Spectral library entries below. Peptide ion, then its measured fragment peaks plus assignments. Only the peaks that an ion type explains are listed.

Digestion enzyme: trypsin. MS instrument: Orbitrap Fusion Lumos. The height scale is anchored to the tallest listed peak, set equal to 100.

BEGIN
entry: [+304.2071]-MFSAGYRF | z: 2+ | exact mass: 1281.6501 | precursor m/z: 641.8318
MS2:
798.4177 <100> [b5] | 305.1607 <71> [y2-NH3] | 436.2552 <70> [b1] | 741.3922 <48> [b4] | 559.2933 <42> [b7(2+)] | 847.4087 <39> [y7]
670.3537 <38> [b3] | 700.3392 <38> [y6] | 305.2154 <36> [whole tag] | 583.3236 <32> [b2] | 408.2599 <30> [a1] | 613.3114 <18> [y5]
683.3158 <15> [y6-NH3] | 830.3842 <14> [y7-NH3] | 363.1677 <13> [internal-FSAG] | 652.3412 <12> [b3-H2O] | 468.2218 <10> [y3-NH3] | 542.2722 <10> [y4]
END
Confidence in the match: 0.99

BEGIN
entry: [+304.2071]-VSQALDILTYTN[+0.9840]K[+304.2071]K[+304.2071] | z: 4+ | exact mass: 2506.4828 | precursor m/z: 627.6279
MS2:
918.5200 <100> [b6] | 690.4095 <67> [b4] | 682.4066 <66> [y6(2+)] | 619.3727 <46> [b3] | 631.8829 <45> [y5(2+)] | 550.3510 <42> [y4(2+)]
451.3195 <38> [y1] | 442.3142 <37> [y2(2+)] | 738.9487 <32> [y7(2+)] | 305.2137 <27> [whole tag] | 404.2827 <23> [b1] | 499.8270 <20> [y3(2+)]
1031.6047 <12> [b7] | 853.0039 <11> [y9(2+)] | 300.1542 <9> [internal-ALD] | 491.3134 <8> [b2] | 803.4986 <8> [b5] | 473.3043 <6> [b2-H2O]
END
Confidence in the match: 0.99

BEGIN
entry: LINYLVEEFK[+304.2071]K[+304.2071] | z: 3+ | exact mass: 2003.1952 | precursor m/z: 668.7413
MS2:
644.8915 <100> [y5(2+)] | 694.4258 <97> [y6(2+)] | 391.1973 <86> [internal-INY] | 199.1803 <86> [a2] | 341.2180 <75> [b3] | 451.3202 <68> [y1]
751.4695 <61> [y7(2+) M+1] | 250.1183 <55> [internal-NY-CO] | 227.1752 <46> [b2] | 278.1133 <43> [internal-NY] | 580.3714 <41> [y4(2+)] | 750.9681 <41> [y7(2+)]
515.8491 <39> [y3(2+)] | 442.3148 <34> [y2(2+)] | 476.2868 <27> [a4] | 504.2809 <24> [b4] | 890.0200 <19> [y9(2+) M+1] | 228.1342 <18> [internal-IN]
832.4985 <17> [y8(2+)] | 136.0756 <16> [imm Y] | 305.2145 <16> [whole tag] | 635.8865 <12> [y5-H2O(2+)] | 277.1546 <10> [internal-YL] | 889.5199 <9> [y9(2+)]
490.2667 <9> [internal-NYLV] | 487.2558 <8> [b4-NH3]
END
Confidence in the match: 0.99

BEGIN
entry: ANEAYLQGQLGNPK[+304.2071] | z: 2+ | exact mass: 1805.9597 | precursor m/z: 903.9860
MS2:
548.3719 <100> [y2] | 719.4357 <33> [y4] | 1017.5996 <22> [y7] | 832.5200 <18> [y5] | 315.1292 <18> [b3] | 369.1398 <14> [b4-NH3]
386.1656 <13> [b4] | 451.3195 <10> [y1] | 662.4133 <9> [y3] | 549.2308 <8> [b5] | 1145.6553 <8> [y8] | 186.0868 <7> [b2]
1128.6300 <7> [y8-NH3] | 1000.5735 <6> [y7-NH3] | 297.1182 <6> [b3-H2O] | 532.2021 <5> [b5-NH3] | 244.0919 <5> [internal-NE] | 298.1025 <5> [b3-NH3]
662.3117 <5> [b6] | 645.2852 <4> [b6-NH3] | 960.5798 <4> [y6] | 521.2349 <4> [a5] | 1258.7434 <4> [y9] | 364.1498 <4> [internal-EAY]
943.5540 <4> [y6-NH3] | 305.2138 <3> [whole tag] | 405.2123 <3> [internal-YLQ] | 235.1079 <3> [internal-AY] | 478.1927 <3> [internal-NEAY] | 242.1495 <3> [internal-LQ]
299.1703 <3> [internal-LQG] | 136.0756 <3> [imm Y] | 314.1454 <3> [internal-QGQ] | 702.4118 <2> [y4-NH3] | 427.2290 <2> [internal-LQGQ] | 249.1600 <2> [internal-YL-CO]
277.1542 <2> [internal-YL] | 773.3423 <2> [b7-NH3] | 790.3677 <1> [b7] | 1241.7164 <1> [y9-NH3] | 530.3629 <1> [y2-H2O] | 644.4045 <1> [y3-H2O]
END
Confidence in the match: 0.98

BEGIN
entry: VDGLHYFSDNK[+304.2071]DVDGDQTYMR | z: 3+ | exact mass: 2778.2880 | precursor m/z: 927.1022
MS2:
870.3765 <100> [y7] | 1130.0200 <82> [y16(2+) M+1] | 698.3293 <80> [y5] | 1047.9895 <72> [y15(2+)] | 522.2667 <60> [b5] | 110.0710 <56> [imm H]
494.2715 <53> [a5] | 1129.5190 <53> [y16(2+)] | 974.9554 <48> [y14(2+) M+1] | 272.1236 <43> [b3] | 685.3301 <39> [b6] | 974.4546 <31> [y14(2+)]
1084.4679 <28> [y9] | 985.4030 <27> [y8] | 657.3328 <27> [a6] | 308.1712 <25> [internal-GLH] | 1121.0110 <14> [y16-NH3(2+)] | 873.4257 <13> [y12(2+)]
816.4021 <13> [y11(2+)] | 832.3936 <12> [b7] | 1200.5023 <11> [y10 M+1] | 215.1026 <11> [b2] | 681.3005 <10> [y5-NH3] | 1199.5044 <10> [y10]
305.2147 <10> [whole tag] | 1041.4833 <9> [b16(2+)]
END
Confidence in the match: 0.99